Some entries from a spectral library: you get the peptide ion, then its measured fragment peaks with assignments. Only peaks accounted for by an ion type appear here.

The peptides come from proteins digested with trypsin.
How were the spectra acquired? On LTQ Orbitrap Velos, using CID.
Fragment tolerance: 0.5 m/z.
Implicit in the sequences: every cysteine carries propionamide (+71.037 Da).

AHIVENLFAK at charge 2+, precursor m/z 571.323
209.03 38 b2+
304.14 4 b3-H2O+
322.17 41 b3+
421.26 7 b4+
478.43 6 y4+
535.98 52 y9++
550.38 5 b5+
562.15 34 precursor-H2O++
592.38 8 y5+
721.45 21 y6+
722.45 7 y6+ 13C
777.50 6 b7+
820.49 90 y7+
821.49 33 y7+ 13C
924.50 6 b8+
933.56 100 y8+
934.57 41 y8+ 13C
995.63 12 b9+
996.56 5 b9+ 13C
Est. probability: 99%

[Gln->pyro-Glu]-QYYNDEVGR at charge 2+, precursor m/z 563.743
232.07 11 y2+
258.09 3 b2-NH3+
331.20 8 y3+
426.70 8 y7++
438.17 3 b3+
460.27 7 y4+
552.35 4 b4+
554.51 100 precursor-H2O++
575.27 9 y5+
667.16 7 b5+
672.34 3 y6-NH3+
689.31 8 y6+
779.28 2 b6-NH3+
796.29 9 b6+
878.37 3 b7-NH3+
895.27 16 b7+
Est. probability: 99%

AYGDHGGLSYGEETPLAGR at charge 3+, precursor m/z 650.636
416.30 8 y4+
513.35 87 y5+
514.36 24 y5+ 13C
539.72 8 b11++
544.41 9 b5+
546.66 8 y10++
590.62 11 y11++
604.47 37 b12++
614.40 37 y6+
615.39 18 y6+ 13C
669.06 22 b13++
710.63 45 b14-H2O++
719.56 100 b14++
725.51 11 y7-H2O+
743.39 18 y7+
771.40 9 b8+
824.51 9 b16++
851.14 8 b17-H2O++
858.49 20 b9+ or y17++
929.60 8 y9+
1021.53 16 b10+
Est. probability: 99%

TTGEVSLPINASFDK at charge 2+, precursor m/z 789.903
371.21 3 b4-H2O+
389.19 3 b4+
470.19 7 b5-H2O+
488.22 7 b5+
489.31 2 b5+ 13C
496.26 4 y4+
557.29 3 b6-H2O+
575.24 3 b6+
670.30 25 b7-H2O+
671.33 10 b7-H2O+ 13C
681.40 6 y6+
682.53 2 y6+ 13C
688.43 21 b7+
689.44 7 b7+ 13C
767.45 3 b8-H2O+
780.74 9 precursor-H2O++
891.49 100 y8+
892.48 43 y8+ 13C
1004.56 17 y9+
1005.60 7 y9+ 13C
1091.62 36 y10+
1092.60 25 y10+ 13C
1190.62 11 y11+
1191.68 8 y11+ 13C
1376.76 3 y13+
1432.87 2 b14+
Est. probability: 99%